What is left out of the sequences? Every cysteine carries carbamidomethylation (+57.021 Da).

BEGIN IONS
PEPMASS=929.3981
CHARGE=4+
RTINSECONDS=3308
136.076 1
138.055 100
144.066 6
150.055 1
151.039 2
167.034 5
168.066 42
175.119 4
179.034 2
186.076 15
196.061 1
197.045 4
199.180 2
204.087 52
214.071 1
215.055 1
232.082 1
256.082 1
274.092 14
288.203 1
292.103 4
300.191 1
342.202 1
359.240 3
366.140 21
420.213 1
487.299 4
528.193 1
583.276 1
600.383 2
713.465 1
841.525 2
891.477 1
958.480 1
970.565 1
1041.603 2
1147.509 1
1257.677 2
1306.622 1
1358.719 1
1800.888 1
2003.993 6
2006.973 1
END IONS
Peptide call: AEN(HexNAc4Hex5NeuAc1)QTSEAEQLIQAIR, highly likely
Mods: an N-glycan of composition HexNAc4Hex5NeuAc1 on N3 | Precursor mass error: -4.1 ppm | Intensity explained: 89% | Backbone bonds with an ion: 11 of 15 | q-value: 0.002 | Source protein: Fibrinogen gamma chain (FGG, F6W2Y1) | Protein's organism: Equus caballus | Stretches of unproven order: A1-Q4, S6-E7
What each peak is: 138.06: HexNAc fragment | 144.07: HexNAc fragment | 168.07: HexNAc-2H2O | 175.12: y1 | 186.08: HexNAc-H2O | 204.09: HexNAc | 274.09: NeuAc-H2O | 288.20: y2 | 292.10: NeuAc | 359.24: y3 | 366.14: HexHexNAc | 487.30: y4 | 528.19: Hex2HexNAc | 600.38: y5 | 713.47: y6 | 841.53: y7 | 970.57: y8 | 1041.60: y9 | 1257.68: y11 | 1358.72: y12 | 1800.89: Y0 | 2003.99: Y1

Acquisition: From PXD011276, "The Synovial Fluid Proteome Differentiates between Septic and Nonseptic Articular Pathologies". Sample species: Equus caballus. Sample details: material: synovial fluid; health: healthy; collection: post mortem, abattoir; extract: ProteoMiner low-abundance protein enrichment, on-bead tryptic digest. Peptides were produced with trypsin as the protease. Spectra from Q Exactive.